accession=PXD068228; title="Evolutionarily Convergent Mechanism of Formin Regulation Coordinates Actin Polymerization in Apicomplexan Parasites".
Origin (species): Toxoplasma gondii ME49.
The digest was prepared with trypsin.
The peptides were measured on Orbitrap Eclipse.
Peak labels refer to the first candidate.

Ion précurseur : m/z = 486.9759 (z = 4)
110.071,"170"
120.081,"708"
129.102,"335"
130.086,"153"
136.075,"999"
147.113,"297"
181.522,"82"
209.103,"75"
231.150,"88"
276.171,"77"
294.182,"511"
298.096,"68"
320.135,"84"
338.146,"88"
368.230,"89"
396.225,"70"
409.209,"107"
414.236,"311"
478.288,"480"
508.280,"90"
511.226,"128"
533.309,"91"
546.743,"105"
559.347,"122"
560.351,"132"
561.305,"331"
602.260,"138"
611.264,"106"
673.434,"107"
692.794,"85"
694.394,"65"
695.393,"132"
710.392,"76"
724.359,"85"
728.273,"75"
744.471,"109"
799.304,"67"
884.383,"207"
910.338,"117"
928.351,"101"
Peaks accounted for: 136.075 -> immonium Y, 120.081 -> immonium F, 294.182 -> y2, 129.102 -> y1-H2O, 561.305 -> b5, 414.236 -> b4, 147.113 -> y1, 884.383 -> y7, 110.071 -> immonium H, 130.086 -> y1-NH3, 602.260 -> b10-H2O++, 511.226 -> y8++, 409.209 -> y3, 611.264 -> b10++, 546.743 -> y9++, 533.309 -> a5, 508.280 -> y4, 338.146 -> internal EAH, 724.359 -> b6, 692.794 -> y11++, 320.135 -> internal EAH-H2O, 276.171 -> y2-H2O, 209.103 -> internal AH, 396.225 -> b4-H2O, 298.096 -> internal HC(+57.02)
First choice: KVADFYEAHC(+57.02)TDVDFK (99%)
Modified residues: carbamidomethylation on C10
Monoisotopic mass: 1943.8724 Da
Explained intensity: 75%
Backbone bonds with an ion: 11 of 15
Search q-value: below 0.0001
Protein match: NADH:ubiquinone reductase (non-electrogenic) (TGME49_288830, S8EWS1)
Taxon: Toxoplasma gondii